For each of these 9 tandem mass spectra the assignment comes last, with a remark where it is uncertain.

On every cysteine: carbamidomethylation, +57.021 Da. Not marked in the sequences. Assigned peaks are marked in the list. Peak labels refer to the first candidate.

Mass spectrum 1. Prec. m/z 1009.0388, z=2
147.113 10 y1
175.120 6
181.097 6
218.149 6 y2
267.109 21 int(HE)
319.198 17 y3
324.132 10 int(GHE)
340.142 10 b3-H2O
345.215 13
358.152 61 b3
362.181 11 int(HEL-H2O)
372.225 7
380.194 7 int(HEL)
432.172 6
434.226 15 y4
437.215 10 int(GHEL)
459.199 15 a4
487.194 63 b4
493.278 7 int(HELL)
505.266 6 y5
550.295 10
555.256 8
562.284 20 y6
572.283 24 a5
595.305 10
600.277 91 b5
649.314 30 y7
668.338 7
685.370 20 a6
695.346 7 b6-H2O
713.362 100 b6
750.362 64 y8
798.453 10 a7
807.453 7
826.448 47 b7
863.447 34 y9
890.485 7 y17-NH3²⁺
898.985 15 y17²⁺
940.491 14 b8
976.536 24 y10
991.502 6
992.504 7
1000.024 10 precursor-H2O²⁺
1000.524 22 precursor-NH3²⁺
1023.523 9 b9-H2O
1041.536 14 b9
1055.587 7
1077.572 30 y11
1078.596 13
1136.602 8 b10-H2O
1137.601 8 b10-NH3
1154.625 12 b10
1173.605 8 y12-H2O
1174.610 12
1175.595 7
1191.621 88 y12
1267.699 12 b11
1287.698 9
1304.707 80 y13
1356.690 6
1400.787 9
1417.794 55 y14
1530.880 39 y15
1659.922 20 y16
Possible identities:
* YGHELLINTLITSGADTAK	99%
Mass error: +5.1 ppm | Backbone bonds with an ion: 17 of 18 | Stretches of unproven order: Y1-G2

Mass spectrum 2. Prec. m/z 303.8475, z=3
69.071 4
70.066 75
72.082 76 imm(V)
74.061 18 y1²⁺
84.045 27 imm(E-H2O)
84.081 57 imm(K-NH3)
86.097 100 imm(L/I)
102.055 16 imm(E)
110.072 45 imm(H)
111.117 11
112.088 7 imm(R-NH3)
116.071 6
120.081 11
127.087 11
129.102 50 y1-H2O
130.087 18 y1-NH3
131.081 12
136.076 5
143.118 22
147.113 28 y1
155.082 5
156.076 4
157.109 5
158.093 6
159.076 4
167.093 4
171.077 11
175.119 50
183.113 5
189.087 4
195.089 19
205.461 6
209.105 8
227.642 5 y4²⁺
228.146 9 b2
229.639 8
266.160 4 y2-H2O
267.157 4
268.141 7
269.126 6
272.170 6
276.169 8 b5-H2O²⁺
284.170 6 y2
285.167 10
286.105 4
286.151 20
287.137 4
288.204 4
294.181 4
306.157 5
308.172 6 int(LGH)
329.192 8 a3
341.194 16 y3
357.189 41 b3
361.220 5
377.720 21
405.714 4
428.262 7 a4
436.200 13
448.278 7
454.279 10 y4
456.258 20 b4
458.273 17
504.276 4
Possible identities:
* RAEVLGHK	99%
Mass error: +1.6 ppm | Backbone bonds with an ion: 6 of 7 | Stretches of unproven order: R1-A2

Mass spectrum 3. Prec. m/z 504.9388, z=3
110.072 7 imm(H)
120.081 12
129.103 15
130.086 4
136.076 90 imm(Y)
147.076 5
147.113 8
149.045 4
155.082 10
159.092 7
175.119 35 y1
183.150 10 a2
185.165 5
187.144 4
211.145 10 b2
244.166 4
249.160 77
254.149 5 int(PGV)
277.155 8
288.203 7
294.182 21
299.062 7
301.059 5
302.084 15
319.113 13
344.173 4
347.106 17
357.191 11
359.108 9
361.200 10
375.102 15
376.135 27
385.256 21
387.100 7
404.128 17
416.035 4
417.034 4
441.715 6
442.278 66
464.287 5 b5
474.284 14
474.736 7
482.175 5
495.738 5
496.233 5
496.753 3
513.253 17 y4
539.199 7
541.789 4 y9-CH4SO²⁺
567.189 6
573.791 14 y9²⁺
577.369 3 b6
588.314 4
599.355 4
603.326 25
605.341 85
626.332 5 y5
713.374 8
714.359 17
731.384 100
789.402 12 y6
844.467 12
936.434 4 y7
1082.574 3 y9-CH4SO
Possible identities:
* IPGVPIM(+15.99)YISNHR	99%
Mass error: +1.8 ppm | Backbone bonds with an ion: 8 of 12 | Stretches of unproven order: I1-P2, G3-V4, S10-H12

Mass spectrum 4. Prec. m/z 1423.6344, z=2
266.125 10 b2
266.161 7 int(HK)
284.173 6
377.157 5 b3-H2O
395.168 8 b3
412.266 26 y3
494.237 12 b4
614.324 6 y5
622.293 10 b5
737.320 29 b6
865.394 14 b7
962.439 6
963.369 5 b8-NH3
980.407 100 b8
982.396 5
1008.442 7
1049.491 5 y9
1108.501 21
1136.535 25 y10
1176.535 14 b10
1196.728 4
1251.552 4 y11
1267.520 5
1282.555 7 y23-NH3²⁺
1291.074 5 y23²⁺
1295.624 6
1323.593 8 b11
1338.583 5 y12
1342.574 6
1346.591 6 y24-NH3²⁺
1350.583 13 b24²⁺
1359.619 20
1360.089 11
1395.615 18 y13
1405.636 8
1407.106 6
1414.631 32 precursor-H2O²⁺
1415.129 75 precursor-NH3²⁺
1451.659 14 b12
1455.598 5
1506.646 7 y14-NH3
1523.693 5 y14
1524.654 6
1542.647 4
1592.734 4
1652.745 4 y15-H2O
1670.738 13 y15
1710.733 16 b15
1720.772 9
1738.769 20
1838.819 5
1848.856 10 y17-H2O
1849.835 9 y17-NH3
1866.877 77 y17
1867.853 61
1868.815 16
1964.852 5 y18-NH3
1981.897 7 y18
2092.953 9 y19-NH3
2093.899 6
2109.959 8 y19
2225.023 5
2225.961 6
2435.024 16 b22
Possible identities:
* HQEVQDQDPVFQGSDSSGYQSDHKK	95%
Mass error: +0.1 ppm | Backbone bonds with an ion: 17 of 24 | Stretches of unproven order: H1-Q2, P9-V10, S17-Q20, S21-D22, H23-K24

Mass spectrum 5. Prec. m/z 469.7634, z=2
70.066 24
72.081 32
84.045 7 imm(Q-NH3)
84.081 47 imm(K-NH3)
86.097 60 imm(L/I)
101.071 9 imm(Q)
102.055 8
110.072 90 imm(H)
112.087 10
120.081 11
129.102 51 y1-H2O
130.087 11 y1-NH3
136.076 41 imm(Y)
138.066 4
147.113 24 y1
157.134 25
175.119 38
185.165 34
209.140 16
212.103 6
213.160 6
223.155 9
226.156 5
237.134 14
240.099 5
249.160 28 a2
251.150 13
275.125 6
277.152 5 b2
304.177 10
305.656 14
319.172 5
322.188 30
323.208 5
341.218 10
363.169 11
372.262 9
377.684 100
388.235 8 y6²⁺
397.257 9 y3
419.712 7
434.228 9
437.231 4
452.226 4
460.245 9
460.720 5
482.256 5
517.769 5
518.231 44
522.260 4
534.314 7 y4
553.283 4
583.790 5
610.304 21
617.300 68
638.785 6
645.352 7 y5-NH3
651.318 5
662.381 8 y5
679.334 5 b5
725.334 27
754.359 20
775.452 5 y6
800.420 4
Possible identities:
* YLQHHIK	99%
Mass error: -1.2 ppm | Backbone bonds with an ion: 6 of 6 | Stretches of unproven order: none

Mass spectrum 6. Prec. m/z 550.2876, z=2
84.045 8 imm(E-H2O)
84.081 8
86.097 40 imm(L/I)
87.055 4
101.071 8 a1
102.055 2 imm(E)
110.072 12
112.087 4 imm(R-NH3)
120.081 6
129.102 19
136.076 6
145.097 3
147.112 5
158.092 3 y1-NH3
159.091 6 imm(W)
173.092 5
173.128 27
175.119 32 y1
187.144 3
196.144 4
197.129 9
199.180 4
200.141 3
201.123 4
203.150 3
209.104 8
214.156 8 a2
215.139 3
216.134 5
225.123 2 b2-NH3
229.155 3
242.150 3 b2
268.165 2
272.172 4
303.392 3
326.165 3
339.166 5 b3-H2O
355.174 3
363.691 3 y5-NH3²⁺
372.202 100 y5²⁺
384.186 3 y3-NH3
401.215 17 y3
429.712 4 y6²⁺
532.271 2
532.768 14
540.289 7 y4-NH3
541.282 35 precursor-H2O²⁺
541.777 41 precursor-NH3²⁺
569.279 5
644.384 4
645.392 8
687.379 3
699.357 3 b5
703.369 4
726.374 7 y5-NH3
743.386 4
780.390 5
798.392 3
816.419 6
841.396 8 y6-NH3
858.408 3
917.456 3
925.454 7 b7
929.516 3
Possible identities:
* QLDWRPER	98%
Mass error: +3.3 ppm | Backbone bonds with an ion: 4 of 7 | Stretches of unproven order: Q1-L2, W4-R5, P6-E7

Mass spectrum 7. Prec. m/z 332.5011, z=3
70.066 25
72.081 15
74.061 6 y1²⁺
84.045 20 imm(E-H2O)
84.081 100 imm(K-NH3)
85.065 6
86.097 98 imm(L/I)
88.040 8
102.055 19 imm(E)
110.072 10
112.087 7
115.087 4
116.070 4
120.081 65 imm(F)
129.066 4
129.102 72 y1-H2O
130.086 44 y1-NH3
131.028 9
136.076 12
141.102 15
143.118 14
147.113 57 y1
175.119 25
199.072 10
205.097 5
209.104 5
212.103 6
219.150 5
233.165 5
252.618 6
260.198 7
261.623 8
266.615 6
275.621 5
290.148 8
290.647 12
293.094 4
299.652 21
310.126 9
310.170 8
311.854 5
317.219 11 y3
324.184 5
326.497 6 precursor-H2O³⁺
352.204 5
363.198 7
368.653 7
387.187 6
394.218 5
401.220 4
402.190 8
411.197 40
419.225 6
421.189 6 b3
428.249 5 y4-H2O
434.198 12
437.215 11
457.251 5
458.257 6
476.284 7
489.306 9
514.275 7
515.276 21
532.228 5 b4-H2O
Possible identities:
* WSFEELGK	60%

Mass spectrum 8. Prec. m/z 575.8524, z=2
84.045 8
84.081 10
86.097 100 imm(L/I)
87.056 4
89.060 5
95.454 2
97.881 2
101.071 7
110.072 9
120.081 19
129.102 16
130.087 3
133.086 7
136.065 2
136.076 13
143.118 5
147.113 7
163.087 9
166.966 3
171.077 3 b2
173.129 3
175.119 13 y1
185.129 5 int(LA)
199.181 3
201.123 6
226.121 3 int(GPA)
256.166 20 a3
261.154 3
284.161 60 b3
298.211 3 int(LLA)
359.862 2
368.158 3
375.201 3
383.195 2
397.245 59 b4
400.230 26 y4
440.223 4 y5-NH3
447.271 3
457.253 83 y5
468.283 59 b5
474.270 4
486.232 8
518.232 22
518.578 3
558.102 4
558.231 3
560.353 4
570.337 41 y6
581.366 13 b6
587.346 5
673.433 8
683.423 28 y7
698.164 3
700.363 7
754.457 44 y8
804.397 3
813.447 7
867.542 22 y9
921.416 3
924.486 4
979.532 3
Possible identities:
* (+42.01)-AGLLALLGPAGR	99%
Mass error: +2.8 ppm | Backbone bonds with an ion: 8 of 11 | Stretches of unproven order: A1-G2, P9-G11

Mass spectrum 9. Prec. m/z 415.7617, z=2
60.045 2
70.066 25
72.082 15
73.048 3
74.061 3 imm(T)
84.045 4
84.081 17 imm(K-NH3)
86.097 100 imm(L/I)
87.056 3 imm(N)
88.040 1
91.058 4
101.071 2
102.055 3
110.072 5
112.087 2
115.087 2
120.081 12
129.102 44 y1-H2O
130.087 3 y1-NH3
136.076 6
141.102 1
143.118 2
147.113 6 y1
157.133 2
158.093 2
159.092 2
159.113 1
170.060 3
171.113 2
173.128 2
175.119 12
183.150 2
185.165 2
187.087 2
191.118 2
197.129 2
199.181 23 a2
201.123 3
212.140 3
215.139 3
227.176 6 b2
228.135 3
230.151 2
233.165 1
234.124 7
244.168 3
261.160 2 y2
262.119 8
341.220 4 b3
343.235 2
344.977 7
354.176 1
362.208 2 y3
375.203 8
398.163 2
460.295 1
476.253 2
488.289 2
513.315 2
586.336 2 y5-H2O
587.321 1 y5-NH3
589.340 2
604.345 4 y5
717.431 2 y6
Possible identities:
* LLNKTNK	99%
Mass error: +8.1 ppm | Backbone bonds with an ion: 6 of 6 | Stretches of unproven order: none

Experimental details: The sample was obtained from Homo sapiens. The sample: material: anti-Flag immunoprecipitate from whole-cell lysate; extract: Flag affinity pull-down, SDS-PAGE gel bands. Peptides were produced with trypsin as the protease. Acquired on Q Exactive HF with HCD.